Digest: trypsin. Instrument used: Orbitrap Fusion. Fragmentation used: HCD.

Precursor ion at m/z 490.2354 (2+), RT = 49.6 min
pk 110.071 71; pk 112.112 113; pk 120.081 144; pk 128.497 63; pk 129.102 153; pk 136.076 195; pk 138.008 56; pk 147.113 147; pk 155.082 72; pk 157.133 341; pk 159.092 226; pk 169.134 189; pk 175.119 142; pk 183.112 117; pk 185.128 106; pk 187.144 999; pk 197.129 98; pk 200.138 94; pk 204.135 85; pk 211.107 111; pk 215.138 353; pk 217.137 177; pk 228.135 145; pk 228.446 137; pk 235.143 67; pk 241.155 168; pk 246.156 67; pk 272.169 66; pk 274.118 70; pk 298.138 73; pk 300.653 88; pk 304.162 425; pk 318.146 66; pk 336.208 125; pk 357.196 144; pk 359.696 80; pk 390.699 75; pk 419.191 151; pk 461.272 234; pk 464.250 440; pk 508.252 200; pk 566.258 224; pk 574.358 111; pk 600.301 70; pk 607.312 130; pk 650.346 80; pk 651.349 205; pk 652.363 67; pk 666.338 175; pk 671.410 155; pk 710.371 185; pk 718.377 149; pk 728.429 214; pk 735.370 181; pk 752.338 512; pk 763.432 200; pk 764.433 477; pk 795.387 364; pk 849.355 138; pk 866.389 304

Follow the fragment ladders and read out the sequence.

With a charge of 2+, the precursor at m/z 490.2354 amounts to 978.456 Da as a neutral molecule.

From the C-terminus, the y series, with water plus one proton (19.018) as its origin:
y1 175.119: +156.101 = R
y2 304.162: +129.043 = E
y3 419.191: +115.029 = D
y4 566.258: +147.067 = F
y5 752.338: +186.080 = W
y6 866.389: +114.051 = N
Last y ion to MH+: 113.07 = L/I

The matched peptide reads LNWFDER and has a calculated mass of 978.456 Da. The ladders do not distinguish L from I.

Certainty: 99%
Assignments: imm(F) = 120.08, imm(W) = 159.09, y(1) = 175.12, a(2) = 200.14, b(2)-NH3 = 211.11, b(2) = 228.14, y(2) = 304.16, y(3) = 419.19, y(4) = 566.26, y(5) = 752.34, y(6)-NH3 = 849.36, y(6) = 866.39